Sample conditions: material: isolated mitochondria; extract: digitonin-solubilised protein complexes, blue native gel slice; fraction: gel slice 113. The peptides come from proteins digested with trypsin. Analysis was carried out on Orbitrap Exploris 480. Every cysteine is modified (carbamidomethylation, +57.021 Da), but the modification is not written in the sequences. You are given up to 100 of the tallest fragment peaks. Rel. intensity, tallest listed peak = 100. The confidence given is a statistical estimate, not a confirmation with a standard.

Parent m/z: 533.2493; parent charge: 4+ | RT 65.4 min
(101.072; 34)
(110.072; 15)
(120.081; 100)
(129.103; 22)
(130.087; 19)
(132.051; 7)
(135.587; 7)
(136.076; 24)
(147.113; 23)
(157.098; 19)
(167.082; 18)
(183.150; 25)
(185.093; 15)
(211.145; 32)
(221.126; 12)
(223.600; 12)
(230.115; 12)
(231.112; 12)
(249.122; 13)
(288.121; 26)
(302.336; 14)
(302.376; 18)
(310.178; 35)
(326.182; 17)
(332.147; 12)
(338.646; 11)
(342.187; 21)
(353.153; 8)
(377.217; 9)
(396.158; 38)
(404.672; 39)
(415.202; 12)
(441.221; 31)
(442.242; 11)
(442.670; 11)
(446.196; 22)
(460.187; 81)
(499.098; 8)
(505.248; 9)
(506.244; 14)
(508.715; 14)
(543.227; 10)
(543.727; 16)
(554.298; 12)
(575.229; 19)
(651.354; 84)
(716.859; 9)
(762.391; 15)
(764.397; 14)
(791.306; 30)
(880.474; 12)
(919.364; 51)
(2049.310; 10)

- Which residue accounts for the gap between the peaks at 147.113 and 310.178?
  The spacing comes out at 163.065. That corresponds to tyrosine (Y), residue mass 163.063.

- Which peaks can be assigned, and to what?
  147.113 is y1, 310.178 is y2, 441.221 is y3, 554.298 is y4, 651.354 is y5, 326.182 is y5^2, 880.474 is y7, 332.147 is b3, 446.196 is b4, 223.600 is b4^2, 575.229 is b5, 288.121 is b5^2, 338.646 is b6^2, 791.306 is b7, 396.158 is b7^2, 919.364 is b8, 460.187 is b8^2, 508.715 is b9^2, 129.103 is y1-H2O, 130.087 is y1-NH3, 762.391 is y6-NH3, 543.227 is b10-H2O^2, 157.098 is internal PS-CO, 167.082 is internal PS-H2O, 183.150 is internal PL-CO, 185.093 is internal PS, 211.145 is internal PL, 230.115 is internal TQ, 231.112 is internal FT-H2O, 249.122 is internal FT, 342.187 is internal PLM, 505.248 is internal PLMY, 101.072 is imm(Q), 110.072 is imm(H), 120.081 is imm(F), 136.076 is imm(Y)

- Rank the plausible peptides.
  #1 HGHNETDQPSFTQPLMYK: 0.99

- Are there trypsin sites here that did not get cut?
  There are none.

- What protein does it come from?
  2-oxoglutarate dehydrogenase, mitochondrial (KGD1, P20967), residues 506 to 523.

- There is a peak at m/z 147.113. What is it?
  The m/z 147.113 peak is y1, meaning the last residue (K), charge 1+.

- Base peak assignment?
  m/z 120.081, ion imm(F), the immonium ion of phenylalanine.